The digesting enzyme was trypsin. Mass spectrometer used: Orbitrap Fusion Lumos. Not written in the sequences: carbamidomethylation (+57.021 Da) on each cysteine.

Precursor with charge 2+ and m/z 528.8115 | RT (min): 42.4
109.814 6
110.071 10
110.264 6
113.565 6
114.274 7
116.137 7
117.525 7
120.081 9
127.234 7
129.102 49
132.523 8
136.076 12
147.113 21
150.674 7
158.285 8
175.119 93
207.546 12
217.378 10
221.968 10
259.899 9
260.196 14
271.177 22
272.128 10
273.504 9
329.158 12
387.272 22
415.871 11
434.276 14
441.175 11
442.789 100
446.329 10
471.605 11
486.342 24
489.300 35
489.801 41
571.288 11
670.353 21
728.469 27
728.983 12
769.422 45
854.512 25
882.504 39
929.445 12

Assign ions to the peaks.
y1 (175.12), y2-NH3 (271.18), b3 (329.16), y3 (387.27), y7-NH3++ (434.28), b4-NH3 (441.18), y7++ (442.79), y4 (486.34), b5 (571.29), b6 (670.35), y6 (728.47), b7 (769.42), a8 (854.51), b8 (882.50)

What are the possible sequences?
1. GDRELVVLR, 99%

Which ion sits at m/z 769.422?
Identity of m/z 769.422: b7 - the first 7 residues (GDRELVV), charge 1+.

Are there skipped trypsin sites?
The number of missed sites is 1: after R3.